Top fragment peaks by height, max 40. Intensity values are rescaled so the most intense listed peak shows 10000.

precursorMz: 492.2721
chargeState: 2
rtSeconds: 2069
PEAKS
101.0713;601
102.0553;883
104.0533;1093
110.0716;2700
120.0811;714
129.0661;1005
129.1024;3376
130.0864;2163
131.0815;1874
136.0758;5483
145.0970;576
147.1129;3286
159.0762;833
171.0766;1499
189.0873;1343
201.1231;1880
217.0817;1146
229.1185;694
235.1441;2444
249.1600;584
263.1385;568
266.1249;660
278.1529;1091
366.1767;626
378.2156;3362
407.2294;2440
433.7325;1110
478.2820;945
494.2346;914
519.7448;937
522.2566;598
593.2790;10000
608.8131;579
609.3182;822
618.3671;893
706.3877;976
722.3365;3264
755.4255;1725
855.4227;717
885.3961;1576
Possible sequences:
1. VEHQVLMK (prob. 98%)
Modified residues: none
Theoretical neutral mass: 982.5270 Da
Share of listed intensity explained: 40%
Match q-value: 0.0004
From protein: Calcium/calmodulin-dependent protein kinase type IV (Camk4, P08414)
Location: 188-195
Protein's organism: Mus musculus
Precursor neutral mass: 982.530 Da
Cleavage: one end was not made by the enzyme
Labelled peaks:
129.1024  y1-H2O
378.2156  y6++
147.1129  y1
110.0716  H immonium
130.0864  y1-NH3
201.1231  a2
755.4255  y6
433.7325  y7-H2O++
104.0533  M immonium
278.1529  y2
706.3877  b6
494.2346  b4
618.3671  y5
102.0553  E immonium
229.1185  b2
366.1767  b3
101.0713  Q immonium

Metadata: The sample originates from Mus musculus. Protein digestion was performed with trypsin. For these measurements the instrument was Q Exactive HF and fragmentation was done by HCD.